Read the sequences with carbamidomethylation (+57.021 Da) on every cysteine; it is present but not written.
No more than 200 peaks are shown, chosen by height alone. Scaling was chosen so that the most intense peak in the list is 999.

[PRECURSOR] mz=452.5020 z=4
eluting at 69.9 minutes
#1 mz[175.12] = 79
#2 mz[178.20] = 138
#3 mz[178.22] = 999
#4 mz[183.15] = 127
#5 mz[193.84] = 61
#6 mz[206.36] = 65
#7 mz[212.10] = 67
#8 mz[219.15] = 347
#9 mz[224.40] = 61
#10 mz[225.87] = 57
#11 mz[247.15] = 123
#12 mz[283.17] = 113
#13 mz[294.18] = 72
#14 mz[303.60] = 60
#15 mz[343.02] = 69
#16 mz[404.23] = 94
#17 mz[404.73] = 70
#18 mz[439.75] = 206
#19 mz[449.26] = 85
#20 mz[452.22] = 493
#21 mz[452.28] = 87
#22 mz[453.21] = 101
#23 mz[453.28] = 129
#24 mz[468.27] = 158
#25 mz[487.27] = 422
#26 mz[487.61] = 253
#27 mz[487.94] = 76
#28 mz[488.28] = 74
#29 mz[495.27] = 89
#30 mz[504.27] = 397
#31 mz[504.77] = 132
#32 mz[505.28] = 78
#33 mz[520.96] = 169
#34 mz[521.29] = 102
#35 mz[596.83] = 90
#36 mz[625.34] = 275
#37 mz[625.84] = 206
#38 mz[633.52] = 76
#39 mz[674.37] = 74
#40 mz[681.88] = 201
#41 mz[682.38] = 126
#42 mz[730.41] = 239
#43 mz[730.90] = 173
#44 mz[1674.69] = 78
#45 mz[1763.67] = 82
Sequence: FVTPLK[GG]EALEAYRR
Est. probability: 0.99
Could also be: nothing close
Elemental formula: C82H131N23O23
Theoretical neutral mass: 1805.9788 Da
Error: +0.0 ppm
Matched intensity: 53%
Cleavages seen: 9 of 13
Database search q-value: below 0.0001
Protein: DNA polymerase epsilon subunit 3 (POLE3, Q9NRF9)
Location: 81-94
Organism: Homo sapiens
Precursor neutral mass: 1805.979 Da
Stretches of unproven order: F1-V2, L9-E10, A11-R13
Fragment matches: 175.12 y1, 219.15 a2, 247.15 b2, 283.17 y4^2, 404.23 y6^2, 404.73 y6^2 iso1, 439.75 y7^2, 453.28 internal PLK[GG], 487.27 y11^3, 487.61 y11^3 iso1, 487.94 y11^3 iso2, 488.28 y11^3 iso3, 495.27 y8-H2O^2, 504.27 y8^2, 504.77 y8^2 iso1, 520.96 y12^3, 625.34 y9^2, 625.84 y9^2 iso1, 681.88 y10^2, 682.38 y10^2 iso1, 730.41 y11^2

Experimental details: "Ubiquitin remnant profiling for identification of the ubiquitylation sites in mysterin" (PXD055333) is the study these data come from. Species sampled: Homo sapiens. The sample: strain: HEK293T; material: cells; genotype: mysterin wild type overexpression; extract: K-ε-GG ubiquitin remnant peptide enrichment. Enzyme used for proteolysis: trypsin. Fragmentation by HCD; spectra measured on Orbitrap Fusion Lumos.